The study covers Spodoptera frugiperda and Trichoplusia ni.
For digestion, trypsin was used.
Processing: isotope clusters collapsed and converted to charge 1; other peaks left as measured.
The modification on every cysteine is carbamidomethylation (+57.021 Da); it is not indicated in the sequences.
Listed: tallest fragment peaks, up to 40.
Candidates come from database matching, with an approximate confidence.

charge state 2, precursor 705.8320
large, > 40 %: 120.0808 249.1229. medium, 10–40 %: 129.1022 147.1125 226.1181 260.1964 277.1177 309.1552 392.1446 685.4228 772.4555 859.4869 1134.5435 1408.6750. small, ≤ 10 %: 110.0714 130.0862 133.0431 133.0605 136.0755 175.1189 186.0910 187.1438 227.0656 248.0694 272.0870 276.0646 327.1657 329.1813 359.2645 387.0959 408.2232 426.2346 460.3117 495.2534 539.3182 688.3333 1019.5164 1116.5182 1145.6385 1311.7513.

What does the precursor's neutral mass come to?
The m/z less the proton mass (1.00728), all multiplied by 2, is 1409.649 Da.

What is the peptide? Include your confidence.
FEDCSSPQTVIK
Assignment confidence: 99%
Next best: none in contention

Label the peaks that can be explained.
120.0808 Imm-F
129.1022 y1-H2O
130.0862 y1-NH3
133.0431 Imm-C(cam)
147.1125 y1
226.1181 int. PQ
248.0694 int. CS
249.1229 a2
260.1964 y2
276.0646 int. DC
277.1177 b2
309.1552 int. PQT-H2O
327.1657 int. PQT
329.1813 int. QTV
359.2645 y3
392.1446 b3
426.2346 int. PQTV
460.3117 y4
539.3182 int. PQTVI
685.4228 y6
772.4555 y7
859.4869 y8
1019.5164 y9
1134.5435 y10

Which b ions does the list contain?
b2 and b3.